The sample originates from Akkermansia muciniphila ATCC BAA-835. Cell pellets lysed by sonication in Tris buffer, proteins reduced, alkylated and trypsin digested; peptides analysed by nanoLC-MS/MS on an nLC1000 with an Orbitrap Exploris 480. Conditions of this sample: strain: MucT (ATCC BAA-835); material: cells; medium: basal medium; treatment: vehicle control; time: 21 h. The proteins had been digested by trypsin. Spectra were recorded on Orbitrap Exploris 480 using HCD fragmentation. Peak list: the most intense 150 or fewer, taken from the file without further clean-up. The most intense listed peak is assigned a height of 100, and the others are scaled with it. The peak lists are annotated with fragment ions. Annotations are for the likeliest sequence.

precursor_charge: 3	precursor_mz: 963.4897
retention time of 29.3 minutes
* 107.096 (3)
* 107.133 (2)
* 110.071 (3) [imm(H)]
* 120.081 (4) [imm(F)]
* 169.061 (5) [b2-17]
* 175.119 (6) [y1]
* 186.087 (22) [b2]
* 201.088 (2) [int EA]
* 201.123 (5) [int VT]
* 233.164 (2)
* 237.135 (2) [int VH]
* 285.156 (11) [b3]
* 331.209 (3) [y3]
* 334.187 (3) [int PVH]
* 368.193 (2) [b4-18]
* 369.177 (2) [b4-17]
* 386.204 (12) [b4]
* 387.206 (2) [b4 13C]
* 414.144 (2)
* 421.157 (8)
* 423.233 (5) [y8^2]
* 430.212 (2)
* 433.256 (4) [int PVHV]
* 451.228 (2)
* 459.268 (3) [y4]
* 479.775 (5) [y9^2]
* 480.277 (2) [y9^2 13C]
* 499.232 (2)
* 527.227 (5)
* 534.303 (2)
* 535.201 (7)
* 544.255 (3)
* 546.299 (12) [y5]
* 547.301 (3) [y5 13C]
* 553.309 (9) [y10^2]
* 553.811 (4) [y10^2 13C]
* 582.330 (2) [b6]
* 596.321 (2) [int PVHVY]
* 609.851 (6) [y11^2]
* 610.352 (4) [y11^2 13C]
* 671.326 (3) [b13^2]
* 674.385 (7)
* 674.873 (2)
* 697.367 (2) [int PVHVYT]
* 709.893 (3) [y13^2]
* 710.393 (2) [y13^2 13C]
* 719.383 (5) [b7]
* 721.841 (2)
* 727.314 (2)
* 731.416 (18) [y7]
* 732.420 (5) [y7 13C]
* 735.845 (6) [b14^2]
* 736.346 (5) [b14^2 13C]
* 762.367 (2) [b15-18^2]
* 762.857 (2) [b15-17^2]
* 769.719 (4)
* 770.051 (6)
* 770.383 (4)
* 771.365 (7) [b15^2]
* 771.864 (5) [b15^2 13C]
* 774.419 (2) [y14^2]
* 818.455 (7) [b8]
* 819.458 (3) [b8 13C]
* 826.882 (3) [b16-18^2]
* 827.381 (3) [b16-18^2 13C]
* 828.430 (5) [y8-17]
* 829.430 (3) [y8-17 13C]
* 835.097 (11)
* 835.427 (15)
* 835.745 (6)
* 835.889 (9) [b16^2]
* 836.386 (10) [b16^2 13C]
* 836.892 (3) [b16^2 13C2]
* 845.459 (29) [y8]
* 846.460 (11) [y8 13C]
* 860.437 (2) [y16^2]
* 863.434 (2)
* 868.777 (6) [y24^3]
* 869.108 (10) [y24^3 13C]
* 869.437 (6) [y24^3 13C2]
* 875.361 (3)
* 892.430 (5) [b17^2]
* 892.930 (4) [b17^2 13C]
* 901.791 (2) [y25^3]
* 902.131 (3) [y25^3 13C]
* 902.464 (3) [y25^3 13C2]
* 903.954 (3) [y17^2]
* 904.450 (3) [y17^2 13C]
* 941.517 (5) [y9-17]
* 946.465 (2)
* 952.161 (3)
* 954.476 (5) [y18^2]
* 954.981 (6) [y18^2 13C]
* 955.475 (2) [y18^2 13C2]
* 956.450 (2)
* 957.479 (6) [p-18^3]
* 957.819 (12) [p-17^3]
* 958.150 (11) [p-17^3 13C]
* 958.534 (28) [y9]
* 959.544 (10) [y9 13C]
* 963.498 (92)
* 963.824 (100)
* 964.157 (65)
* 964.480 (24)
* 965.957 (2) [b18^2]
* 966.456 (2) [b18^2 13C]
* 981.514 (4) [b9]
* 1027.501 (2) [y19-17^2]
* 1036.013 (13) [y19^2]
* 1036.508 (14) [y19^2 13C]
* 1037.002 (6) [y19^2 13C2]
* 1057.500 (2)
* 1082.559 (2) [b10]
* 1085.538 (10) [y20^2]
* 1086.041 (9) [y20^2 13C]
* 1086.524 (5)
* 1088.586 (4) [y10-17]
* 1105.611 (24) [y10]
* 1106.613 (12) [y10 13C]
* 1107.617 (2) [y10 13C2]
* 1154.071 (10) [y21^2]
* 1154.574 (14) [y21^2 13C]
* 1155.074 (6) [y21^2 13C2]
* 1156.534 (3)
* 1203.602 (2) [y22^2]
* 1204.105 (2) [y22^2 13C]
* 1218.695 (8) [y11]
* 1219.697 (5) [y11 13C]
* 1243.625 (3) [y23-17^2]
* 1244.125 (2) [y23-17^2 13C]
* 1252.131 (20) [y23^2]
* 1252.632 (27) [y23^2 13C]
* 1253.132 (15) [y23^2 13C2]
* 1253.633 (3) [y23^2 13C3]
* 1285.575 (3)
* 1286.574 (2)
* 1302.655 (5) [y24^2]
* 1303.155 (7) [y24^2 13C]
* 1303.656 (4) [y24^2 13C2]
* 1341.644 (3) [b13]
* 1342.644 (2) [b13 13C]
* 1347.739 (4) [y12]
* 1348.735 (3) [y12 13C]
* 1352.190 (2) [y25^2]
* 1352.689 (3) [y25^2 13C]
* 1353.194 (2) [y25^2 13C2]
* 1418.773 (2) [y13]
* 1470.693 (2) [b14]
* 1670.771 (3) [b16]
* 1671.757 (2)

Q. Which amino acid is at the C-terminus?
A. Arginine (R)

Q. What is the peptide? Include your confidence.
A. {"GQVTPVHVYTSGDEAELFLNGKSQGVR": 0.99}